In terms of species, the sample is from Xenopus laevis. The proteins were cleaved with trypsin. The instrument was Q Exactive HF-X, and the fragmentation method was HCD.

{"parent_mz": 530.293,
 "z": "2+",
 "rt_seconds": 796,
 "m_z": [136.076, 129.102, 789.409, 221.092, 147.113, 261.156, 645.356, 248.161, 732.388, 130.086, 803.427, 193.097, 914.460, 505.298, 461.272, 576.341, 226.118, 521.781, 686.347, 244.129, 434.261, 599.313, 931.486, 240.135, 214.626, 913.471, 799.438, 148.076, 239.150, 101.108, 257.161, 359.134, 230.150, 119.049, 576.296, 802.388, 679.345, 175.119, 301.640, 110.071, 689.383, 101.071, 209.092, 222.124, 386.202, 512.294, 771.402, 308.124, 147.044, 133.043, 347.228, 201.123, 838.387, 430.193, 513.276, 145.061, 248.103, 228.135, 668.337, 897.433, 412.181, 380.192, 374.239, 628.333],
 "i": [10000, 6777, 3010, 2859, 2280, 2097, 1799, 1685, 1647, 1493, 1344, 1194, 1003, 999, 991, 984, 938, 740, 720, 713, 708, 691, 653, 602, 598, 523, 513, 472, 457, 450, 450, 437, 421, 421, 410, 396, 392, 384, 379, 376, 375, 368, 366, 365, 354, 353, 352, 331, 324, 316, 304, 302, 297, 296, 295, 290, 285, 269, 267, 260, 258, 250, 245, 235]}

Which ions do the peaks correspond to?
{"147.113": "y1 +K", "261.156": "y2 +N", "374.239": "y3 +I", "461.272": "y4 +S", "576.296": "y5 +D", "689.383": "y6 +L", "803.427": "y7 +N", "931.486": "y8 +Q", "257.161": "b2 +KQ", "599.313": "b5 +NLD", "686.347": "b6 +S", "799.438": "b7 +I", "913.471": "b8 +N", "129.102": "y1-18", "130.086": "y1-17", "244.129": "y2-17", "914.460": "y8-17", "239.150": "b2-18", "240.135": "b2-17", "668.337": "b6-18", "101.108": "a1", "521.781": "precursor-17(2+)", "430.193": "NLDS internal", "101.071": "Q immonium"}

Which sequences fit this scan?
  KQNLDSINK, probability 0.99